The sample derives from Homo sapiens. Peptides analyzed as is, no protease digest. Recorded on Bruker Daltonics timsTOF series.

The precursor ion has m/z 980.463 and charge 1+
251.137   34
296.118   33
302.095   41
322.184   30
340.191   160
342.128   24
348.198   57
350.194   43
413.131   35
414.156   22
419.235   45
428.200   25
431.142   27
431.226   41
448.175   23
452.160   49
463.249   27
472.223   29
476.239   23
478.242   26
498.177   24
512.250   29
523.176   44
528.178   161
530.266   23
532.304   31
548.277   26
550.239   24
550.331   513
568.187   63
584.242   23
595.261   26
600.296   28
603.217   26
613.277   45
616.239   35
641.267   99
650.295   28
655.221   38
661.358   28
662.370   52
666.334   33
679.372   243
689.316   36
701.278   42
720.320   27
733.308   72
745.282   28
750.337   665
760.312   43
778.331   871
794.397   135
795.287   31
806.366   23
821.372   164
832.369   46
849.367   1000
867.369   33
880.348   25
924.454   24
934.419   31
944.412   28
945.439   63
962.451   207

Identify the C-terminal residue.
Residue: leucine or isoleucine (L/I).

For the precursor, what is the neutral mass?
979.456 Da, the result of (m/z minus 1.00728) times 1.

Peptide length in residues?
It contains 9 residues.

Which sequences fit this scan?
GEDEPLHAL
Estimated confidence: 99%

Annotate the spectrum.
ion	m/z
b8	849.37
b7	778.33
a7	750.34
y5	550.33
y6	679.37
precursor-H2O	962.45
a8	821.37
y3	340.19
y7	794.40
b6	641.27
int PLH	348.20
int PLHA	419.24
a6	613.28
b7-H2O	760.31
b3	302.10
b4-H2O	413.13
y3-H2O	322.18
y6-H2O	661.36
b4	431.14
int DEP	342.13

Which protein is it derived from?
Splicing factor 1 (SF1, Q15637), residues 198 to 206.